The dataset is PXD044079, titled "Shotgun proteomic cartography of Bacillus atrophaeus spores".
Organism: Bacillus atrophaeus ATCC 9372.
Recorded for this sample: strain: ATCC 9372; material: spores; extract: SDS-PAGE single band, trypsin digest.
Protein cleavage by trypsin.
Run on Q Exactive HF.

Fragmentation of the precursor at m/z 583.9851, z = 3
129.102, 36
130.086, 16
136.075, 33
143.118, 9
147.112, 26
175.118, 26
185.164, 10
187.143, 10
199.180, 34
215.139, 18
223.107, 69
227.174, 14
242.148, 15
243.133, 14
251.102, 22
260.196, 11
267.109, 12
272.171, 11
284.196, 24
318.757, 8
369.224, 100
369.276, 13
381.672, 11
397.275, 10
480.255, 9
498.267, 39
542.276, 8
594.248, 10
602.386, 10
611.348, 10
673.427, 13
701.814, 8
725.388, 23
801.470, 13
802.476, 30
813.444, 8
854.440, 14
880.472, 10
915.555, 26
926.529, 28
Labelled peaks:
- 175.12: y1 +R
- 272.17: y2 +P
- 369.22: y3 +P
- 498.27: y4 +E
- 611.35: y5 +I
- 725.39: y6 +N
- 854.44: y7 +E
- 227.17: b2 +II
- 284.20: b3 +G
- 397.28: b4 +L
- 480.26: y4-H2O
- 199.18: a2
Ranked matches:
1. IIGLLEQEENIEPPR, probability 99%
Modifications: none | Molecular formula: C77H128N20O26 | Calculated monoisotopic mass: 1748.9309 Da | Explained intensity: 39% | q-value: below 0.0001 | Protein: Septum site-determining protein MinD (BATR1942_11760, A0ABN3ZBF1) | Protein's organism: Bacillus atrophaeus | Observed mass: 1748.933 Da | Order not shown by the fragments: L5-E8